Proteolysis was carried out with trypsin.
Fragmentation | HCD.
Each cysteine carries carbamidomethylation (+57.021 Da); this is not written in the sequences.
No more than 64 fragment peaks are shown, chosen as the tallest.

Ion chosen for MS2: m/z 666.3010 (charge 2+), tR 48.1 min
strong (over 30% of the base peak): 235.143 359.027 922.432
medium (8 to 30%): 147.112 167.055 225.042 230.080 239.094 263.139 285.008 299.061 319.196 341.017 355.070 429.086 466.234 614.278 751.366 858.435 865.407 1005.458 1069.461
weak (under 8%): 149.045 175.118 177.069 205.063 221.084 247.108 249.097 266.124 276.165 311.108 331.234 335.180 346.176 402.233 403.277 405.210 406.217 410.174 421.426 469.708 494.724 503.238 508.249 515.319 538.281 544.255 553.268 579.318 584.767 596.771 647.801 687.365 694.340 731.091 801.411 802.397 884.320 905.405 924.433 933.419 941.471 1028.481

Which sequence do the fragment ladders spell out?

The precursor m/z of 666.3010 at charge 2+ translates to a neutral mass of 1330.587 Da.

y ladder from the C-terminus, baseline water + proton = 19.018:
y1 147.112: +128.094 = K
y3 319.196: +172.084 = tentatively A + T, order unknown
y4 466.234: +147.038 = M(+15.99)
y5 579.318: +113.084 = L/I
y6 694.340: +115.022 = D
y7 751.366: +57.026 = G
y8 865.407: +114.041 = N
y9 922.432: +57.025 = G
y10 1069.461: +147.029 = M(+15.99)
Final y -> MH+: 262.13 = tentatively V + Y, order unknown

Reading from the N-terminal end, the b series starts at a proton (1.007):
b2 263.139: +262.132 = tentatively V + Y, order unknown
b3 410.174: +147.035 = M(+15.99)

Reading, N- to C-terminus: (262.132 Da)M[Oxidation]GNGDLM[Oxidation](172.084 Da)K (unresolved stretches are given as masses). Each L may be isoleucine.

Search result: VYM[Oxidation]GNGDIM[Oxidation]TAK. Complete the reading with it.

- VY: calculated 262.132, observed 262.132
- TA: calculated 172.085, observed 172.084
The peptide's calculated mass is 1330.590 Da.

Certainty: fairly confident
Other possibilities: VYM[Oxidation]GNGDIMTSK [doubtful]
Peak assignments (best match):
mz,ion
147.112,y1
319.196,y3
466.234,y4
579.318,y5
694.340,y6
751.366,y7
865.407,y8
922.432,y9
1069.461,y10
263.139,b2
410.174,b3
402.233,y4-CH4SO
515.319,y5-CH4SO
687.365,y7-CH4SO
801.411,y8-CH4SO
858.435,y9-CH4SO
905.405,y9-NH3
346.176,b3-CH4SO
235.143,a2